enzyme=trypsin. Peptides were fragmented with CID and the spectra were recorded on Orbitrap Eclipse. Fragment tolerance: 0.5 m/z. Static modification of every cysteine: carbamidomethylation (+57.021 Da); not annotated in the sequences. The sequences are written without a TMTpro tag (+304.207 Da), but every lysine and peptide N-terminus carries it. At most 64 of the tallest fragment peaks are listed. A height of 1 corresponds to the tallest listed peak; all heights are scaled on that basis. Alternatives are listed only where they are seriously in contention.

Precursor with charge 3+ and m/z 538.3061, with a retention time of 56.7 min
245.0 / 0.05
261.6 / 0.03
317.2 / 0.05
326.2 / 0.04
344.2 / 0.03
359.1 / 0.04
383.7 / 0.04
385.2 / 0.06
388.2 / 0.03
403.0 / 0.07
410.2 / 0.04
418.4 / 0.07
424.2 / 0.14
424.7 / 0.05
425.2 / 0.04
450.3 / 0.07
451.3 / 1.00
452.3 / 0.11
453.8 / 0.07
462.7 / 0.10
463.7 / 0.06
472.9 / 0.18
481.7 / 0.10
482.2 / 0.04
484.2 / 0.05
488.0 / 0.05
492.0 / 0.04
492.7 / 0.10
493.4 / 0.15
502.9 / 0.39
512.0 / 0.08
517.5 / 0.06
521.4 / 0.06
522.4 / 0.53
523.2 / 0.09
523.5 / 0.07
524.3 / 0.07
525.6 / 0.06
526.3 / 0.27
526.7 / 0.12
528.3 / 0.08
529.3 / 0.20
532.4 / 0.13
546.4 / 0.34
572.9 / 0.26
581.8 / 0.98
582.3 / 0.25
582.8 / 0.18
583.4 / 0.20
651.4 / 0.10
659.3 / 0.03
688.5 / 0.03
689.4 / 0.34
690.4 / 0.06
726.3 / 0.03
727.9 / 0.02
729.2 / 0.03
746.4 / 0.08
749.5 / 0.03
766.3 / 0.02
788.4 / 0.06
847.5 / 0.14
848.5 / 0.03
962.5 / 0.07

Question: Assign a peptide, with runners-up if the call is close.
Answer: LDGVGTDEAK
Match confidence: high, 99%

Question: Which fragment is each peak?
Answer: 326.2 y3++ | 383.7 y4++ | 418.4 b1 | 424.2 b6++ | 451.3 y1 | 452.3 y1 isotope | 462.7 y6++ | 472.9 b7-H2O++ | 481.7 b7++ | 522.4 y2 | 546.4 b8++ | 572.9 b9-H2O++ | 581.8 b9++ | 651.4 y3 | 689.4 b4 | 690.4 b4 isotope | 746.4 b5 | 847.5 b6 | 848.5 b6 isotope | 962.5 b7

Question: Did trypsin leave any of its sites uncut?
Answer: No missed cleavages.

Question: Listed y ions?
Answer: y1, y2, y3, y4 and y6.